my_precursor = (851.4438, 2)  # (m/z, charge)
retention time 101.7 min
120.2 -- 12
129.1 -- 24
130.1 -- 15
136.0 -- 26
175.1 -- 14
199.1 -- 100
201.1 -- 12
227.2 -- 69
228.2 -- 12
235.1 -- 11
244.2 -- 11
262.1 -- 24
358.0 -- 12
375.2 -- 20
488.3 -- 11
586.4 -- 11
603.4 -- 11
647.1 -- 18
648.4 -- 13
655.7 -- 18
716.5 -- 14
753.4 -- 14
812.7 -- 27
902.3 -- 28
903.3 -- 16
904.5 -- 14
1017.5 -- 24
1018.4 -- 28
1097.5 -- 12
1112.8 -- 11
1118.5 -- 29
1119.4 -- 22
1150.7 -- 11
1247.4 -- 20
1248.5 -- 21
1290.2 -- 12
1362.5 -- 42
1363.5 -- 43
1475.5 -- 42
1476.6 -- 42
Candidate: IIIDETDWNNLLSR, 0.99
Modifications: none
Monoisotopic mass: 1700.8733 Da
Precursor error: -0.2 ppm
Share of listed intensity explained: 64%
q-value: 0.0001
Observed mass: 1700.873 Da
Order not fixed by the main ion series: none
What each peak is: 175.1 -> y1, 199.1 -> a2, 227.2 -> b2, 244.2 -> y2-H2O, 262.1 -> y2, 358.0 -> y3-NH3, 375.2 -> y3, 488.3 -> y4, 716.5 -> y6, 902.3 -> y7, 903.3 -> y7 iso1, 1017.5 -> y8, 1118.5 -> y9, 1119.4 -> y9 iso1, 1247.4 -> y10, 1362.5 -> y11, 1363.5 -> y11 iso1, 1475.5 -> y12, 1476.6 -> y12 iso1

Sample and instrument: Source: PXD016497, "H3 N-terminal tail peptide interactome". The sample derives from Xenopus laevis. Conditions of this sample: material: egg extract; extract: biotinylated H3.3 N-terminal tail peptide pull-down, streptavidin beads. Proteins were cut into peptides with trypsin. Instrument = Orbitrap Fusion; fragmentation = HCD. Fragment tolerance: 0.5 m/z.